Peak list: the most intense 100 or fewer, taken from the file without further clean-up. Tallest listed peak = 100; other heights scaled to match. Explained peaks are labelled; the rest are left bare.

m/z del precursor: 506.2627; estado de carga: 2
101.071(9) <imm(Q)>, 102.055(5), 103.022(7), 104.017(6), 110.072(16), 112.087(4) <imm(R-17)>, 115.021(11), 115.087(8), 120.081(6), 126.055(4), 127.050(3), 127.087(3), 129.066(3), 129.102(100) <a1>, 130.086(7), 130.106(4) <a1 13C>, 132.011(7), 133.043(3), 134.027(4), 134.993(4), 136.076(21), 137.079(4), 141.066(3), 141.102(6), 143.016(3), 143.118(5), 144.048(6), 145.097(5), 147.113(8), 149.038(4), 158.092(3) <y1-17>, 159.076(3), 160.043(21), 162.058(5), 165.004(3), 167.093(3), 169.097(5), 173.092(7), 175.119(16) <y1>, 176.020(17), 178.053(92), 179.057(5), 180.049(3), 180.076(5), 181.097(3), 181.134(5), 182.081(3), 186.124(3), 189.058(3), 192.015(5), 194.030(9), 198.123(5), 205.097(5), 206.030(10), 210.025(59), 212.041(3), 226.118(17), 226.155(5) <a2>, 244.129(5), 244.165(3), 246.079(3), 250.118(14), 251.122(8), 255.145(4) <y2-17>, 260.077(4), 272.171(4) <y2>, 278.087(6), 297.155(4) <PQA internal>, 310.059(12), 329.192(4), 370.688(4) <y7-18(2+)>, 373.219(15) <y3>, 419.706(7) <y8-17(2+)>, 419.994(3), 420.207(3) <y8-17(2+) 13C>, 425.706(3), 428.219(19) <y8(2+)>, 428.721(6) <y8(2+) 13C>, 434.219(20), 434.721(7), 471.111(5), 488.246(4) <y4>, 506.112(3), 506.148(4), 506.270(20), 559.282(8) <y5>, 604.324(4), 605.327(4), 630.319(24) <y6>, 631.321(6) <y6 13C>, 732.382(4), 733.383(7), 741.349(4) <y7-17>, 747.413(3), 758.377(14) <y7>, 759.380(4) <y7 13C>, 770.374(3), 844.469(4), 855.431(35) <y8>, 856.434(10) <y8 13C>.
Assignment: [Carbamidomethyl]-VPQAADTPR 90%
Modified residues: carbamidomethylation on the N-terminus
Cleavages seen: 8 of 8
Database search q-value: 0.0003
Order not fixed by the main ion series: none

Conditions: Taxon: Macrostomum lignano. The sample was digested using trypsin. The instrument in this experiment was Q Exactive; ions were fragmented by HCD.